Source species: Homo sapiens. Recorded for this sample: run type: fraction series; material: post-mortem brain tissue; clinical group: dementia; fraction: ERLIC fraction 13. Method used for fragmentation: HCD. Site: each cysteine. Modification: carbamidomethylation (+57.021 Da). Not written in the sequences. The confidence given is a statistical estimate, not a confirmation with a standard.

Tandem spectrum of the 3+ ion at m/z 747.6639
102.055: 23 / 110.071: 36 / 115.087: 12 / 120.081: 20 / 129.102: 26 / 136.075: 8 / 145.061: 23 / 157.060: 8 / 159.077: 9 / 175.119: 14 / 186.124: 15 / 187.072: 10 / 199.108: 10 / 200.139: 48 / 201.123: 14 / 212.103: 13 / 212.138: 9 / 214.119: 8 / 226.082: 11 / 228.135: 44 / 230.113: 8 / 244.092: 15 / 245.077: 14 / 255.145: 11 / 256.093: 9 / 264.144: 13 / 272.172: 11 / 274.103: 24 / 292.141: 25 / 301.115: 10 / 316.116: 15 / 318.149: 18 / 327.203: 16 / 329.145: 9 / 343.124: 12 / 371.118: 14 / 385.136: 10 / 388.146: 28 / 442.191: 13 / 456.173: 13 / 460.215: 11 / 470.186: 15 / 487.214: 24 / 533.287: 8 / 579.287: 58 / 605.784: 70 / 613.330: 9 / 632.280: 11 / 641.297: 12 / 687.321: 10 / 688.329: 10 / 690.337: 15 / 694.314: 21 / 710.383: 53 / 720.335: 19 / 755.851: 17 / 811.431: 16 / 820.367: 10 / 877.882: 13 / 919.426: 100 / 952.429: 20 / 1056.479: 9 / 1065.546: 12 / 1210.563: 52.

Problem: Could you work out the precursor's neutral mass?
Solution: 2239.970 Da = 3 × (m/z − 1.00728).

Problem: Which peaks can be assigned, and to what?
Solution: 175.119 -> y1, 272.172 -> y2, 579.287 -> y5, 694.314 -> y6, 919.426 -> y8, 460.215 -> y8²⁺, 1056.479 -> y9, 1210.563 -> y11, 605.784 -> y11²⁺, 641.297 -> y12²⁺, 720.335 -> y14²⁺, 755.851 -> y15²⁺, 820.367 -> y16²⁺, 877.882 -> y17²⁺, 145.061 -> b2, 274.103 -> b3, 388.146 -> b4, 487.214 -> b5, 255.145 -> y2-NH3, 256.093 -> b3-H2O, 371.118 -> b4-NH3, 470.186 -> b5-NH3, 159.077 -> int AS, 186.124 -> int NV-CO, 187.072 -> int GE, 212.103 -> int ASA-H2O, 214.119 -> int NV, 226.082 -> int EN-H2O, 230.113 -> int ASA, 244.092 -> int EN, 245.077 -> int DE, 292.141 -> int PGH, 301.115 -> int GEN, 316.116 -> int DEA, 329.145 -> int NVD, 632.280 -> int PGHPQD, 102.055 -> imm E, 110.071 -> imm H, 136.075 -> imm Y

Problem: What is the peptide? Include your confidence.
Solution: {"SGENVDEASAAPGHPQDGSYPR": "very strong"}

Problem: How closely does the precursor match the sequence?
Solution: Computed m/z 747.6649, giving -1.4 ppm error.

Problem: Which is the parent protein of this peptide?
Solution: Potassium voltage-gated channel subfamily A member 1 (KCNA1, Q09470), residues 5 to 26.